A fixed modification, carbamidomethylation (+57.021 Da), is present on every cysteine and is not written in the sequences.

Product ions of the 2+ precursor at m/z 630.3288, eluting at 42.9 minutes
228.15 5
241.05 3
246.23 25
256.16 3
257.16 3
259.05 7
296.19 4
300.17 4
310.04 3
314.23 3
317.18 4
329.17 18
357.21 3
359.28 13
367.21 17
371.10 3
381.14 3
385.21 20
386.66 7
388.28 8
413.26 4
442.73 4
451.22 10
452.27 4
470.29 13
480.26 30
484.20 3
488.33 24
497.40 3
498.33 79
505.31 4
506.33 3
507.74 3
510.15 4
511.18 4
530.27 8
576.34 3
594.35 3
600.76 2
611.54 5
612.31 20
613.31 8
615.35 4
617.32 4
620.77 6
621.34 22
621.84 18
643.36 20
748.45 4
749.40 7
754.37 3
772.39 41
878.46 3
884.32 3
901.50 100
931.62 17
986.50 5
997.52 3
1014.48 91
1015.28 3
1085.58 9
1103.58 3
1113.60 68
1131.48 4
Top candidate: RGDSNIEEIVK, 99%
Modifications: none; Formula: C52H90N16O20; Theoretical neutral mass: 1258.6517 Da; Precursor error: -6.9 ppm; Explained intensity: 62%; Backbone bonds with an ion: 8 of 10; Source protein: Photosystem II 11 kDa protein (AB1Y20_019571, A0AB34JS57); Residues: 94-104; Neutral mass: 1258.643 Da
Assignments: y2-H2O = 228.15 | y2 = 246.23 | b3 = 329.17 | y3 = 359.28 | a4 = 388.28 | b8++ = 451.22 | y4-H2O = 470.29 | y4 = 488.33 | b5 = 530.27 | a6 = 615.35 | y5 = 617.32 | parent-H2O++ = 621.34 | b6 = 643.36 | b7-H2O = 754.37 | b7 = 772.39 | b8-NH3 = 884.32 | b8 = 901.50 | y8 = 931.62 | a9 = 986.50 | b9-NH3 = 997.52 | b9 = 1014.48 | y10-H2O or a10 = 1085.58 | y10 = 1103.58 | b10 = 1113.60

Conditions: The sample was taken from Prymnesium parvum. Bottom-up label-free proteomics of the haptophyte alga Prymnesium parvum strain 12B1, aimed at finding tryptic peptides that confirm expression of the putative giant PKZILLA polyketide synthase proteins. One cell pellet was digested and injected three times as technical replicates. The sample: strain: 12B1; material: lyophilized cell pellet; extract: tryptic peptides (urea/SDS lysate). Protein digestion was performed with trypsin. Instrument: Orbitrap Fusion; fragmentation: CID. Fragments were measured at unit resolution, so match them within 0.5 m/z.